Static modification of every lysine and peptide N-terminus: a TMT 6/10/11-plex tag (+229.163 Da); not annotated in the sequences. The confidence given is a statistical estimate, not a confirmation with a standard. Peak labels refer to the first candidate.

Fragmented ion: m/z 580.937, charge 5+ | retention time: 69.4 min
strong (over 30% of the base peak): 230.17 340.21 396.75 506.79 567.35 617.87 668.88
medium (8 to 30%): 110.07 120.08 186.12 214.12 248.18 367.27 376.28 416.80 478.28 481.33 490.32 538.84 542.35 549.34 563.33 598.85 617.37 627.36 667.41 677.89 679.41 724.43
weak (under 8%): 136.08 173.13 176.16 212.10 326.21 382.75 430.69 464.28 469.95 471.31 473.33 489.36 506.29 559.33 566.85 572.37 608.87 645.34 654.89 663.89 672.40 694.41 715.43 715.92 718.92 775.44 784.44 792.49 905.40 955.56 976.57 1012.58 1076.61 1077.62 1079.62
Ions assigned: 376.28 -> y1 +K, 367.27 -> y2^2 +K, 416.80 -> y3^2 +V, 481.33 -> y4^2 +E, 538.84 -> y5^2 +D, 567.35 -> y6^2 +G, 617.87 -> y7^2 +T, 667.41 -> y8^2 +V, 724.43 -> y9^2 +N, 471.31 -> b3 +AGL, 542.35 -> b4 +A, 679.41 -> b5 +H, 340.21 -> b5^2, 792.49 -> b6 +L, 396.75 -> b6^2, 955.56 -> b7 +Y, 478.28 -> b7^2, 1012.58 -> b8 +G, 506.79 -> b8^2, 563.33 -> b9^2 +I, 598.85 -> b10^2 +A, 627.36 -> b11^2 +G, 677.89 -> b12^2 +T, 784.44 -> b14^2 +VN, 608.87 -> y7-H2O^2, 715.43 -> y9-H2O^2, 715.92 -> y9-NH3^2, 668.88 -> b12-H2O^2, 775.44 -> b14-H2O^2, 186.12 -> internal-VN-CO, 214.12 -> internal-VN, 110.07 -> immonium H, 136.08 -> immonium Y, 230.17 -> intact tag
Proposed peptide: AGLAHLYGIAGTVNVTGDEVKK
Confidence: 99%
Next best: none
Mods: only the fixed ones; Explained intensity: 79%; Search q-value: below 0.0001; Residues the ladder does not order: A1-L3

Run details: The sample was sourced from Equus caballus. Conditions of this sample: strain: Warmblood; material: gluteus medius muscle; mixed groups: myofibrillar myopathy and control horses in one TMT10 set; extract: RIPA buffer protein extract, tryptic peptides. Enzymatic digestion was performed using trypsin. Measured on Q Exactive HF.